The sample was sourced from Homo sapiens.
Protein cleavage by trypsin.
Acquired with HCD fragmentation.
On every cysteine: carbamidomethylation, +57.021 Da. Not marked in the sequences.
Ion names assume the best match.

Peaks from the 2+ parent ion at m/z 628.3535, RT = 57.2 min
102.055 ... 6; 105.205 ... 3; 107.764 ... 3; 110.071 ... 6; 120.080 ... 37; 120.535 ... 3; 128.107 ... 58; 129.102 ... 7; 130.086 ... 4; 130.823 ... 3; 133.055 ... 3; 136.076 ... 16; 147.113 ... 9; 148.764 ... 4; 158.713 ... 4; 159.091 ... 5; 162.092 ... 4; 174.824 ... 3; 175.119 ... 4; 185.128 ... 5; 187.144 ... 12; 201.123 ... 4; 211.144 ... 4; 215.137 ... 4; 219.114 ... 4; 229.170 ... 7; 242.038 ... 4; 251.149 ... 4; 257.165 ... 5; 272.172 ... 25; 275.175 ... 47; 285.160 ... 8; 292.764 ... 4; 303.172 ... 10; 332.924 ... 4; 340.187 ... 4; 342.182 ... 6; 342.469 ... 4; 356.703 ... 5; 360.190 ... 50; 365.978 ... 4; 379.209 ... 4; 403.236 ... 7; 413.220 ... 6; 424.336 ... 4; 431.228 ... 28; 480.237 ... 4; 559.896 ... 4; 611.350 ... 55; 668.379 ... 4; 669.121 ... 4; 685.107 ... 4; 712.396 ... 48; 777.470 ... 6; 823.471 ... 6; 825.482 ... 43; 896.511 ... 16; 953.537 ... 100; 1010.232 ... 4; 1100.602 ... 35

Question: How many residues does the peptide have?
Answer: Number of residues: 11.

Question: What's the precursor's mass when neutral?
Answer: That works out to 1254.692 Da: (m/z − 1.00728) × 2.

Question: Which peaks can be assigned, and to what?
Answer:
102.055,imm. E
120.080,imm. F
128.107,a1
175.119,y1
185.128,internal AL
187.144,internal LT-CO
211.144,internal PL
215.137,internal LT
272.172,y2
275.175,a2
285.160,b2-H2O
303.172,b2
340.187,internal PLE
342.182,b3-H2O
356.703,y6++
360.190,b3
403.236,a4
413.220,b4-H2O
431.228,b4
611.350,y5
712.396,y6
825.482,y7
896.511,y8
953.537,y9
1100.602,y10

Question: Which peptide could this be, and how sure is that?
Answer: (+42.01)-LFGALTPLEPR [secure, 99%]

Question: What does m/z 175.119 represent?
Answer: The identity of the m/z 175.119 peak is y1: the last residue (R), charge 1+.

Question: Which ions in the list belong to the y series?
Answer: y1, y2, y5, y6, y7, y8, y9 and y10.

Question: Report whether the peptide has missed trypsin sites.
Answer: No site was missed.

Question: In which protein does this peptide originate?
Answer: AP-3 complex subunit delta-1 (AP3D1, O14617), residues 244 to 254.